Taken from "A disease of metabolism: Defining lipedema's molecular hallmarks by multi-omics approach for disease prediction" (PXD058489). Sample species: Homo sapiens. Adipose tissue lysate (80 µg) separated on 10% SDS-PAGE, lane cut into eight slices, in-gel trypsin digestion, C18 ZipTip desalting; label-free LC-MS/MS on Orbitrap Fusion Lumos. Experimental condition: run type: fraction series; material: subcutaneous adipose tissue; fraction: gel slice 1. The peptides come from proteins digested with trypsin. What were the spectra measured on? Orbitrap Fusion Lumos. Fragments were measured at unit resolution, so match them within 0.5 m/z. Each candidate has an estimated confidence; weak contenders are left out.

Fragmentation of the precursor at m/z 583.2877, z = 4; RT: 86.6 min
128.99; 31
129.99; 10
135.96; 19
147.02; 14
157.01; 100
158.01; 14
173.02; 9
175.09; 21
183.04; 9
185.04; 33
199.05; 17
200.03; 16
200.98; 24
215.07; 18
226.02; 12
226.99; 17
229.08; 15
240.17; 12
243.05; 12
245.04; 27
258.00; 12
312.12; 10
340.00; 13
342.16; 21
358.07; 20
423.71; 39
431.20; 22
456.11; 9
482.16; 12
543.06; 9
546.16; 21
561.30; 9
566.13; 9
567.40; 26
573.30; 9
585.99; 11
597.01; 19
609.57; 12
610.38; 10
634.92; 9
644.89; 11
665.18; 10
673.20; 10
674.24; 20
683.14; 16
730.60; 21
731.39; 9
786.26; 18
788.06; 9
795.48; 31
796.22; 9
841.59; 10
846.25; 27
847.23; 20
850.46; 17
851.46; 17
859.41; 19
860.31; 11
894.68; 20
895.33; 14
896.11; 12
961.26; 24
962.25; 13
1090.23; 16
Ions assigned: imm. Y 135.96; a2 or y1-H2O 157.01; y1 175.09; b2 185.04; y5(2+) 342.16; y6(2+) 423.71; y3 431.20; y4 546.16; y9(2+) 609.57; y5-H2O or y10-H2O(2+) 665.18; y10(2+) 674.24; y5 683.14; y12(2+) 795.48; y6 846.25; y13(2+) 859.41; y14(2+) 895.33; y7 961.26; y7 13C 962.25; y8 1090.23
Sequence: ALEDLAQELEKEN[Deamidated]YHDQKR
Conf.: high, 98%
Calculated monoisotopic mass: 2329.1186 Da
Error: +1.3 ppm
Explained intensity: 43%
Cleavages seen: 13 of 18
Taxon: Homo sapiens
Neutral mass: 2329.122 Da